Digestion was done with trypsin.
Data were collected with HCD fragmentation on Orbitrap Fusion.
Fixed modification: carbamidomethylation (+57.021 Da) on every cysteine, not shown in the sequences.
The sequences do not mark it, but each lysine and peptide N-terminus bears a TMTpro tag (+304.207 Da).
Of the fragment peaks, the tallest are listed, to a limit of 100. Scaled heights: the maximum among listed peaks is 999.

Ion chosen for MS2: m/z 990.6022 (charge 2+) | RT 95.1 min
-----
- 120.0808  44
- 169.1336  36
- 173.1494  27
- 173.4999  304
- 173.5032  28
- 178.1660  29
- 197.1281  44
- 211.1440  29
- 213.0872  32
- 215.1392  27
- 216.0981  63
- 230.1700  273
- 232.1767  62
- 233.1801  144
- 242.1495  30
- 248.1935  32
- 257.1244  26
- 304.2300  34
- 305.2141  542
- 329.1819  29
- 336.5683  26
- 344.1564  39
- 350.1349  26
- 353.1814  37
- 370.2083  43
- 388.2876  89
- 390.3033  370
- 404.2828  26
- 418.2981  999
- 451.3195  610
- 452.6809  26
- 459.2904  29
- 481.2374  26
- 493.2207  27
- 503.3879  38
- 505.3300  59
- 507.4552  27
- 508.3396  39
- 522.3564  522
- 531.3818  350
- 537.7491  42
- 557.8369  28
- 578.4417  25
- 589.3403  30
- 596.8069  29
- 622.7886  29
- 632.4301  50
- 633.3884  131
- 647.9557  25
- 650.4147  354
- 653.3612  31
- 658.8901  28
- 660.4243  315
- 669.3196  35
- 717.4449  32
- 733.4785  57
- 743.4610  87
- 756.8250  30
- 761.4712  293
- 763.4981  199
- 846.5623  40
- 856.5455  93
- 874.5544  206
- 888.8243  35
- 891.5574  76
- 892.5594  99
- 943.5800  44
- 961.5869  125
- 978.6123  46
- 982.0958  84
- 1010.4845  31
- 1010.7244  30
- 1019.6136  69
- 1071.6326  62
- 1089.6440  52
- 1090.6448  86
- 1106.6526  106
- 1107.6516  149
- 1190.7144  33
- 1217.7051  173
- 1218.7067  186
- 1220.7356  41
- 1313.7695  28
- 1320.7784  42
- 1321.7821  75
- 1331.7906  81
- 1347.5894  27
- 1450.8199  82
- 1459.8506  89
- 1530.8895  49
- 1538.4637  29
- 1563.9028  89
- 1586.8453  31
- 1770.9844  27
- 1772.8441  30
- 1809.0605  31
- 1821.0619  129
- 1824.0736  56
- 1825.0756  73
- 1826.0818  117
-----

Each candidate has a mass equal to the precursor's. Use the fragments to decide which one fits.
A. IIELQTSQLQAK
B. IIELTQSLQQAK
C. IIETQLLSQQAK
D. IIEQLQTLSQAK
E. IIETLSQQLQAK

E = IIETLSQQLQAK. b and y ions matched: 11 for A, 11 for B, 8 for C, 7 for D and 16 for E.

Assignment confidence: very strong, 99%
Peak identities:
197.1281  internal-TL-H2O
215.1392  internal-TL
216.0981  internal-SQ
242.1495  internal-QL
257.1244  internal-QQ
305.2141  cleaved tag
329.1819  internal-LSQ
344.1564  internal-SQQ
370.2083  internal-QQL
390.3033  a1
418.2981  b1
451.3195  y1
503.3879  a2
505.3300  y2-NH3
522.3564  y2
531.3818  b2
632.4301  a3
633.3884  y3-NH3
650.4147  y3
660.4243  b3
733.4785  a4
743.4610  b4-H2O
761.4712  b4
763.4981  y4
846.5623  a5
856.5455  b5-H2O
874.5544  b5
891.5574  y5
943.5800  b6-H2O
961.5869  b6
982.0958  precursor-NH3²⁺
1019.6136  y6
1071.6326  b7-H2O
1089.6440  b7
1106.6526  y7
1217.7051  b8
1218.7067  b8 13C
1313.7695  b9-NH3
1320.7784  y9